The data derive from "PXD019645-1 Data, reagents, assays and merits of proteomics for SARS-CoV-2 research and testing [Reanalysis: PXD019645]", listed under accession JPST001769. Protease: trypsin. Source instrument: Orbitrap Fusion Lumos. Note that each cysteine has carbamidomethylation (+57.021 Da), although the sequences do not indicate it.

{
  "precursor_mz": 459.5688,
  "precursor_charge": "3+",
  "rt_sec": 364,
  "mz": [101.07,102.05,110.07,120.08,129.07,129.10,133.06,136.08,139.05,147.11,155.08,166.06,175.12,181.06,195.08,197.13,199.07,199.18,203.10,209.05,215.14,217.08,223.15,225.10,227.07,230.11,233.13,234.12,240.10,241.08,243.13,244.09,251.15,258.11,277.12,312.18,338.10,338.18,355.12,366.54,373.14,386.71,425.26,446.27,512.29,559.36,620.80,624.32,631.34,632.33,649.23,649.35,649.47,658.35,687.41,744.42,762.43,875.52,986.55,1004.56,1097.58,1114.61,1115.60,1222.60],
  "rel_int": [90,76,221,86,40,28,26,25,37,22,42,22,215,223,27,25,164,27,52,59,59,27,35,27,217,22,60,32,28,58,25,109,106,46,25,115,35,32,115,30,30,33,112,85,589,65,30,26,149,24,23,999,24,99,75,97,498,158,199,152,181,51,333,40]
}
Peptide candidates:
1. EDQEILHSLHR, 0.99
Elemental formula: C58H93N19O20
Precursor mass error: +0.1 ppm
Matched intensity: 73%
Cleavages seen: 9 of 10
Observed mass: 1375.685 Da
Fragment ions:
imm. Q 101.07
a1 102.05
imm. H 110.07
y1 175.12
internal-EI-CO 215.14
a2 217.08
internal-LH-CO 223.15
internal-HS 225.10
b2-H2O 227.07
internal-QE-CO 230.11
internal-QE-H2O 240.10
internal-EI 243.13
internal-DQ 244.09
internal-LH 251.15
internal-QE 258.11
y2 312.18
internal-LHS 338.18
b3-H2O 355.12
b3 373.14
y3 425.26
y4 512.29
y10++ 624.32
y5-H2O 631.34
y5 649.35
y6-H2O 744.42
y6 762.43
y7 875.52
y8-H2O 986.55
y8 1004.56
y9-H2O 1114.61
y9-NH3 1115.60